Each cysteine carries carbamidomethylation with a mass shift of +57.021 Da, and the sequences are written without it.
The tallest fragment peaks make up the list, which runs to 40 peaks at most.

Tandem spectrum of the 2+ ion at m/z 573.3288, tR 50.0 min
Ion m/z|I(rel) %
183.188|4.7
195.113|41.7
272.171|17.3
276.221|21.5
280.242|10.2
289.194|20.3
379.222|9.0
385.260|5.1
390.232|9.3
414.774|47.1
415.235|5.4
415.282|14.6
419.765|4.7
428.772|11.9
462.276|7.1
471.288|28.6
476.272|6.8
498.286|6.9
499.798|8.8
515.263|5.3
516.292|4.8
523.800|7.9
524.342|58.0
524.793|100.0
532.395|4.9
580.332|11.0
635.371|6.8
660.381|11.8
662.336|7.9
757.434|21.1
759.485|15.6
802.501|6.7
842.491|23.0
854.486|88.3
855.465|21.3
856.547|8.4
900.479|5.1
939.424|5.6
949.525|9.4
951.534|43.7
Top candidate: PPPPPPPPPPR [firm]
Modified residues: none
Formula: C56H84N14O12
Calculated mass: 1144.6393 Da
Precursor error: +3.3 ppm
Intensity explained: 32%
Cleavages seen: 5 of 10
Precursor neutral mass: 1144.643 Da
Order not shown by the fragments: P10-R11
Peaks accounted for:
b2	195.113
y2	272.171
y7++	379.222
y9++	476.272
y6	660.381
y7	757.434
y8	854.486
y9	951.534

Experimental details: Sample species: Homo sapiens. Sample conditions: strain: BT-474; material: cultured breast cancer cells; extract: phosphopeptide enrichment; fraction: 2. Ions fragmented via HCD.